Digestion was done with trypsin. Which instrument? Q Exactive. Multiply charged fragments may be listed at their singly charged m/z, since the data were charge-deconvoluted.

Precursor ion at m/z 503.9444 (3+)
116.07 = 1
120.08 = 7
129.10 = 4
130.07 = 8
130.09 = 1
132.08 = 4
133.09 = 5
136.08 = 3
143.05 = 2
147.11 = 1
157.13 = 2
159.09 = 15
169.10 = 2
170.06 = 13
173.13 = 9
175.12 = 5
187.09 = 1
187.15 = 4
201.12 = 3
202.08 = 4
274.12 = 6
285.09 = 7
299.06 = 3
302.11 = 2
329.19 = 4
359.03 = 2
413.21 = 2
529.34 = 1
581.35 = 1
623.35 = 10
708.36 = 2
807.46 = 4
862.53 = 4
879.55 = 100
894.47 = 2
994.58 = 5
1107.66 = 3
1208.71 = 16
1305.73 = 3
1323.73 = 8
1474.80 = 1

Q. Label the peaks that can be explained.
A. imm(W) at 159.09; internal PA at 169.10; y1 at 175.12; a2 at 274.12; b2 at 302.11; y3 at 329.19; y5-NH3 at 581.35; y8-NH3 at 862.53; y8 at 879.55; y9 at 994.58; y10 at 1107.66; y11 at 1208.71; y12-H2O at 1305.73; y12 at 1323.73

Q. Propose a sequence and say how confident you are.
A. WDTLDPAILRPGR - 99%

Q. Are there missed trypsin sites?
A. Count: 0.